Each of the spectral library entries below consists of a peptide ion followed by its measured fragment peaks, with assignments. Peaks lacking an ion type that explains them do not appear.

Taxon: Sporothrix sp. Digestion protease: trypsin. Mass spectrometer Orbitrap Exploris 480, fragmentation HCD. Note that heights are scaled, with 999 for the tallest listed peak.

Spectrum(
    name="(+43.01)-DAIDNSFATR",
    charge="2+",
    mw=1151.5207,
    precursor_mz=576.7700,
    mz=np.array([120.0808, 131.0445, 157.1335, 159.0403, 175.1193, 185.1288, 201.1235, 202.0832, 229.1193, 230.0775, 276.1672, 300.1555, 315.1710, 343.1597, 347.2052, 494.2763, 581.3065, 678.3204, 695.3477, 792.3564, 793.3491, 810.3738, 923.4633, 994.5027]),
    intensity=np.array([174, 83, 156, 140, 280, 96, 83, 90, 116, 403, 59, 279, 61, 57, 74, 107, 144, 81, 387, 63, 194, 999, 210, 58]),
    ann=["imm(F)", "a1", "internal-AI-CO", "b1", "y1", "internal-AI", "internal-ID-CO", "a2", "internal-ID", "b2", "y2", "internal-AID", "a3", "b3", "y3", "y4", "y5", "y6-NH3", "y6", "y7-H2O", "y7-NH3", "y7", "y8", "y9"]
)
How sure: 0.90

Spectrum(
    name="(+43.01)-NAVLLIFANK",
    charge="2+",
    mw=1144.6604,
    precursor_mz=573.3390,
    mz=np.array([120.0807, 129.1023, 130.0614, 130.0865, 147.1128, 158.0560, 158.0919, 185.1658, 186.0882, 199.1802, 201.0987, 211.0838, 213.1590, 227.1754, 229.0932, 243.1441, 244.1300, 261.1566, 284.1985, 300.1659, 311.1346, 326.2449, 328.1616, 332.1987, 333.1566, 340.2604, 374.2442, 397.2816, 441.2457, 445.2825, 462.2358, 479.2608, 554.3279, 592.3459, 705.4296, 818.5134, 917.5816, 988.6204]),
    intensity=np.array([127, 180, 36, 43, 104, 542, 75, 45, 80, 60, 38, 30, 47, 168, 999, 30, 71, 266, 32, 105, 94, 33, 420, 201, 40, 66, 59, 30, 164, 69, 30, 342, 35, 224, 231, 376, 74, 33]),
    ann=["imm(F)", "y1-H2O", "a1", "y1-NH3", "y1", "b1", "internal-AN-CO", "internal-VL-CO", "internal-AN", "internal-LL-CO", "a2", "b2-H2O", "internal-VL", "internal-LL", "b2", "y2-H2O", "y2-NH3", "y2", "internal-AVL", "a3", "b3-NH3", "internal-VLL", "b3", "internal-IFA", "internal-FAN", "internal-LLI", "internal-LIF", "internal-AVLL", "b4", "internal-LIFA", "y4-NH3", "y4", "b5", "y5", "y6", "y7", "y8", "y9"]
)
How sure: 0.90

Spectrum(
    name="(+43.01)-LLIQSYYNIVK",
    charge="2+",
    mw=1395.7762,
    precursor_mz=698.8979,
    mz=np.array([129.1024, 130.0860, 136.0757, 147.1129, 157.0970, 185.1656, 199.1805, 200.1396, 213.1611, 227.1753, 228.1352, 229.1557, 242.1500, 242.1858, 246.1817, 251.1028, 270.1813, 278.1145, 359.2650, 383.2668, 473.3126, 498.7657, 636.3779, 799.4349, 886.4647, 996.5145, 997.5038, 1014.5275]),
    intensity=np.array([744, 134, 410, 240, 874, 95, 405, 81, 95, 271, 90, 109, 135, 79, 146, 72, 999, 114, 63, 80, 159, 90, 148, 131, 346, 117, 247, 337]),
    ann=["a1", "y1-NH3", "imm(Y)", "y1", "b1", "internal-IV-CO", "internal-LI-CO", "internal-NI-CO", "internal-IV", "internal-LI", "internal-NI", "y2-NH3", "internal-IQ", "a2", "y2", "internal-SY", "b2", "internal-YN", "y3", "b3", "y4", "y8-H2O++", "y5", "y6", "y7", "y8-H2O", "y8-NH3", "y8"]
)
How sure: 0.90

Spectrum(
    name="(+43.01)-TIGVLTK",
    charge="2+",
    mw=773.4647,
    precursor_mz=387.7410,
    mz=np.array([129.1022, 130.0860, 145.0602, 147.1128, 240.1333, 248.1606, 361.2467, 414.2354, 517.3346, 630.4174]),
    intensity=np.array([999, 206, 211, 430, 110, 353, 157, 401, 622, 226]),
    ann=["y1-H2O", "y1-NH3", "b1", "y1", "b2-H2O", "y2", "y3", "b4", "y5", "y6"]
)
How sure: 0.90